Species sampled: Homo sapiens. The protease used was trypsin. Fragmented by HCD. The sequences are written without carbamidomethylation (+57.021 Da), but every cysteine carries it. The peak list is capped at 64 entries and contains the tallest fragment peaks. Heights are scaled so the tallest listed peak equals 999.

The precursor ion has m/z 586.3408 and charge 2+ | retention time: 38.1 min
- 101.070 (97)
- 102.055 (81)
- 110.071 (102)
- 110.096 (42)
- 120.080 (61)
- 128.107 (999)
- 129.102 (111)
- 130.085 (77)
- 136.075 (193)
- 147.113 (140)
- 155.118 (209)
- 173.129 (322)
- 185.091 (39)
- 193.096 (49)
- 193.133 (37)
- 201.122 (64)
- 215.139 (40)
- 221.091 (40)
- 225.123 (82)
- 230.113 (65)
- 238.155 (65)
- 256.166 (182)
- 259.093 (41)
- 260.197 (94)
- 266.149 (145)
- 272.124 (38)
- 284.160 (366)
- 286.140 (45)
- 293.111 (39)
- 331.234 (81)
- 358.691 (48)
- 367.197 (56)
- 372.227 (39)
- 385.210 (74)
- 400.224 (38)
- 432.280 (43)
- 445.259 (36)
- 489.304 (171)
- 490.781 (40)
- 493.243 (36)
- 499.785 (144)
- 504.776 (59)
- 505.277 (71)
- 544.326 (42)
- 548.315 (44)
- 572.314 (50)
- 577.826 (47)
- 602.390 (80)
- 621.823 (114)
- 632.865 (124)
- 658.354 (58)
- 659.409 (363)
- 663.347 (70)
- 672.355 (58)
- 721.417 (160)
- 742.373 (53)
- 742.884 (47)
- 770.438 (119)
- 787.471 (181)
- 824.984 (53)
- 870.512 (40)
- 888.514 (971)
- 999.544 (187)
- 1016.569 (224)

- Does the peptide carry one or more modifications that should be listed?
  Yes. Modification(s): acetylation on the N-terminus.

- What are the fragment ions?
  147.11 -> y1; 260.20 -> y2; 331.23 -> y3; 432.28 -> y4; 489.30 -> y5; 602.39 -> y6; 659.41 -> y7; 787.47 -> y8; 888.51 -> y9; 1016.57 -> y10; 284.16 -> b2; 385.21 -> b3; 129.10 -> y1-H2O; 130.09 -> y1-NH3; 770.44 -> y8-NH3; 870.51 -> y9-H2O; 999.54 -> y10-NH3; 499.79 -> y10-H2O++; 266.15 -> b2-H2O; 367.20 -> b3-H2O; 128.11 -> a1; 256.17 -> a2; 577.83 -> prec-NH3++; 230.11 -> internal QT; 101.07 -> imm(Q)

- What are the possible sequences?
  (ac)-LQTQGLGTALK
Probability: 99%

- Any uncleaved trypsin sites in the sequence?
  No missed sites.

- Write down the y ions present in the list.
  y1, y2, y3, y4, y5, y6, y7, y8, y9 and y10.

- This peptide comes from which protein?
  ERO1-like protein alpha (ERO1A, Q96HE7), residues 403 to 413 (shared; other genes: 1).